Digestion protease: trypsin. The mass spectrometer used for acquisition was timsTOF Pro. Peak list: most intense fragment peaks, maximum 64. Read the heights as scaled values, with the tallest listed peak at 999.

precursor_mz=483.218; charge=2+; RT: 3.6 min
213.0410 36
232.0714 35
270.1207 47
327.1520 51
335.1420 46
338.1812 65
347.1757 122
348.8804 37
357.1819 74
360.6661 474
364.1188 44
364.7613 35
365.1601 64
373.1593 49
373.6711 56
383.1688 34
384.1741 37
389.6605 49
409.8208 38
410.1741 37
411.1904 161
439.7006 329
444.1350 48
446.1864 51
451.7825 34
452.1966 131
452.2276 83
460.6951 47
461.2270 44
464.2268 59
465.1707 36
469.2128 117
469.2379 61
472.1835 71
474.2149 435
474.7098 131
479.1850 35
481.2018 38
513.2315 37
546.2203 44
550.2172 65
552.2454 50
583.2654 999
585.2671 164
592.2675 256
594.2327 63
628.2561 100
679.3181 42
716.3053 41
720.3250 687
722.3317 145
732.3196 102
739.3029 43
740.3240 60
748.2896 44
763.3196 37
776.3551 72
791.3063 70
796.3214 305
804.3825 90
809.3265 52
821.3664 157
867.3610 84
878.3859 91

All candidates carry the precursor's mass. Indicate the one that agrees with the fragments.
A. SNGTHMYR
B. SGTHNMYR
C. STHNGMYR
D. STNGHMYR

Option B, SGTHNMYR.

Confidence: very high, 99%
Identified fragments: y4 (583.2654); y5 (720.3250); y5++ (360.6661); prec-H2O++ (474.2149); y7++ (439.7006); y6++ (411.1904); y6 (821.3664); y3-NH3 (452.1966); prec-NH3++ (474.7098); b6 (628.2561); y7 (878.3859); b7 (791.3063); y2 (338.1812); b4-H2O (365.1601); a7 (763.3196); b4 (383.1688)